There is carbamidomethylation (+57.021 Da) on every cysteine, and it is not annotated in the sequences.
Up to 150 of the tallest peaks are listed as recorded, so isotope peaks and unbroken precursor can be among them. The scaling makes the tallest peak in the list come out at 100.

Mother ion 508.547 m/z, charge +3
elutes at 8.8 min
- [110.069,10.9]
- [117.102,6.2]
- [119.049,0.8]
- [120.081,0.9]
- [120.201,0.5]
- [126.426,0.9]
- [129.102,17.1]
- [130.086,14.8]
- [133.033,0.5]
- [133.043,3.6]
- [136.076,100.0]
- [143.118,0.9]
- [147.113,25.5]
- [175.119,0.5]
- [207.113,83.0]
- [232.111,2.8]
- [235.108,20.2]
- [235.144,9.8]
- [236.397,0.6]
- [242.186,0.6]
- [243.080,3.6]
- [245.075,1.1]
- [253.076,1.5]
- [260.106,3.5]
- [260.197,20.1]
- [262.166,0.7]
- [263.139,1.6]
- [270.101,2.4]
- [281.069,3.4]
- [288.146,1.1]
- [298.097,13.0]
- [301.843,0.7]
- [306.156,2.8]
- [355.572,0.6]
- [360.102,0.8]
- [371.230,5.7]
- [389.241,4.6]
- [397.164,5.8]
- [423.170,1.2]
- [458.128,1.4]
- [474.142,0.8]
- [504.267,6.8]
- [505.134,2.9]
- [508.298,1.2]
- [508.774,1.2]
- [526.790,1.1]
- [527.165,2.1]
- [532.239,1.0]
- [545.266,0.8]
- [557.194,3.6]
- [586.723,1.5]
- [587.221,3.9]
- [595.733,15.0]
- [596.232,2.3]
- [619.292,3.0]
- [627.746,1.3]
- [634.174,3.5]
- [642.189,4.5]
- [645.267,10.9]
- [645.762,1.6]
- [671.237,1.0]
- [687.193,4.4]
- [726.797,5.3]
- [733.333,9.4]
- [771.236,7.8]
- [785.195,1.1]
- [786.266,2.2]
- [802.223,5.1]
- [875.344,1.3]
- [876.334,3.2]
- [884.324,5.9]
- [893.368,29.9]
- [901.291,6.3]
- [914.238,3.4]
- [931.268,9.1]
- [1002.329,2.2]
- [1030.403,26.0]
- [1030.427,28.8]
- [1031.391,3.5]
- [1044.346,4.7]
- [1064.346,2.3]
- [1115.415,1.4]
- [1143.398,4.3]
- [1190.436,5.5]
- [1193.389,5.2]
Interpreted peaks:
mz,ion
136.076,imm. Y
207.113,a2
893.368,y7
1030.427,y8
147.113,y1
235.108,b2
260.197,y2
129.102,y1-H2O
595.733,y9++
130.086,y1-NH3
298.097,internal CH
110.069,imm. H
645.267,y10++
235.144,internal YV-CO
733.333,y6
504.267,y4
397.164,internal VCH
371.230,y3-H2O
726.797,y11++
389.241,y3
587.221,y9-NH3++
133.043,imm. C(cam)
557.194,internal VCHC
260.106,internal VC
876.334,y7-NH3
619.292,y5
505.134,internal CNDD
232.111,internal VC-CO
270.101,internal CH-CO
596.232,y9++ iso1
527.165,internal HCND
263.139,internal YV
586.723,y9-H2O++
458.128,internal CHC
423.170,internal YVC
245.075,internal DE
360.102,internal DDE
242.186,y2-H2O
What it could be:
#1 AYVCHCNDDEIK, probability 0.99
PTMs: only the fixed ones
Elemental formula: C62H94N18O23S2
Calculated monoisotopic mass: 1522.6181 Da
Cleavages seen: 11 of 11
From protein: glutamine--tRNA ligase (SMACR_03036, A0A8S8ZTZ8)
Organism: Sordaria macrospora

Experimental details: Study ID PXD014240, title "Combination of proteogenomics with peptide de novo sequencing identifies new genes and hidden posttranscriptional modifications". Sample species: Sordaria macrospora. Sample details: strain: R19027 (wild type); genotype: wild type; genome: PRJNA391581; material: mycelium; time: 7 days; medium: BMM liquid medium; method: trypsin digestion, pH 8. Protease: trypsin.